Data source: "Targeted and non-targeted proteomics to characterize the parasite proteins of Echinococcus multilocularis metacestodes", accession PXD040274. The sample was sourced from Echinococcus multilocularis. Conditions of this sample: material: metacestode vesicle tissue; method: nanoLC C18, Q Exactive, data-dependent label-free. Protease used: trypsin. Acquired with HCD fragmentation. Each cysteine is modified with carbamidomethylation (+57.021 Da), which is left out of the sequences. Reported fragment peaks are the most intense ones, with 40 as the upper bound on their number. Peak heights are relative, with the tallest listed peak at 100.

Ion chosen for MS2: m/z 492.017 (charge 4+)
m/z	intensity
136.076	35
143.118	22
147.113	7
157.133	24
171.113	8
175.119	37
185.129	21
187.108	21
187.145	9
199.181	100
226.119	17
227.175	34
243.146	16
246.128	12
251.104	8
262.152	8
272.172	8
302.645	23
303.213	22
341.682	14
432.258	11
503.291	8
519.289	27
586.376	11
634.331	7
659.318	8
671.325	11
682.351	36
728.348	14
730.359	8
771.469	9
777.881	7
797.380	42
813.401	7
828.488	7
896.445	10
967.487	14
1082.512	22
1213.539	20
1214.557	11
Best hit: LIIAVNKMDAVDYSEKR, 99%
Intensity explained: 76% | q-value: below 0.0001 | Measured neutral mass: 1964.039 Da | Order not fixed by the main ion series: none
Peaks accounted for: 175.119 -> y1, 303.213 -> y2, 432.258 -> y3, 519.289 -> y4, 682.351 -> y5, 341.682 -> y5^2, 797.380 -> y6, 896.445 -> y7, 967.487 -> y8, 1082.512 -> y9, 1213.539 -> y10, 671.325 -> y11^2, 728.348 -> y12^2, 777.881 -> y13^2, 813.401 -> y14^2, 227.175 -> b2, 199.181 -> a2, 143.118 -> int(AV-CO), 157.133 -> int(IA-CO), 171.113 -> int(AV), 185.129 -> int(IA), 243.146 -> int(NK), 251.104 -> int(YS), 136.076 -> imm. Y